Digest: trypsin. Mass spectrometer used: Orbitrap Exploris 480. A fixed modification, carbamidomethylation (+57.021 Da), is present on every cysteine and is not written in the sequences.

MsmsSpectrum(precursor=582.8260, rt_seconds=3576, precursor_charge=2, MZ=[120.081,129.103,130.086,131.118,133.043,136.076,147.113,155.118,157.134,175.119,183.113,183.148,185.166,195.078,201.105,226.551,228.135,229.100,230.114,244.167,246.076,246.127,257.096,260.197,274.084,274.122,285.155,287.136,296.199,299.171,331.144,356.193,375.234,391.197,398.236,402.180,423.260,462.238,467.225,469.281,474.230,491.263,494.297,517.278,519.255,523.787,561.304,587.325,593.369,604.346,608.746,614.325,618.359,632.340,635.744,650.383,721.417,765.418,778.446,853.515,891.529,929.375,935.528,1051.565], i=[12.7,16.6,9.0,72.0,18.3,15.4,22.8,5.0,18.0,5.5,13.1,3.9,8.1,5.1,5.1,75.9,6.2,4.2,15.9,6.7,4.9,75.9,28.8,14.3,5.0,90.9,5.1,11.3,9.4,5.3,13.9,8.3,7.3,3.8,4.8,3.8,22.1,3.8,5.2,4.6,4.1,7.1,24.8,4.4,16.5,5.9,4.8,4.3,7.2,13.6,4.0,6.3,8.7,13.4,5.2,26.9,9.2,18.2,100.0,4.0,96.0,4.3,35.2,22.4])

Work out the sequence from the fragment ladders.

The precursor, m/z 582.8260 with charge state 2+, has neutral mass 1163.637 Da.

From a start of water plus a proton (19.018), the y ions read from the C-terminal end:
y1 147.113: +128.095 = K
y2 260.197: +113.084 = L/I
y3 423.260: +163.063 = Y
y4 494.297: +71.037 = A
y5 593.369: +99.072 = V
y6 650.383: +57.014 = G
y7 721.417: +71.034 = A
y8 778.446: +57.029 = G
y9 891.529: +113.083 = L/I
y10 1051.565: +160.036 = C(+57.02)
What remains between the final y ion and the whole peptide (MH+)? 113.08 = L/I

Match: ICLGAGVAYIK, calculated mass 1163.637 Da. The mass differences alone cannot distinguish L from I.

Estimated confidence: almost certain
Assignments:
y1-H2O+: 129.103
y1-NH3+: 130.086
immonium C(cam): 133.043
immonium Y: 136.076
y1+: 147.113
int AGV: 228.135
a2+: 246.127
y2+: 260.197
b2+: 274.122
int GAGV: 285.155
int LGAG: 299.171
int CLG: 331.144
int GVAY: 391.197
int CLGA: 402.180
y3+: 423.260
y4+: 494.297
y5+: 593.369
y6+: 650.383
y7+: 721.417
y8+: 778.446
y9+: 891.529
y10+: 1051.565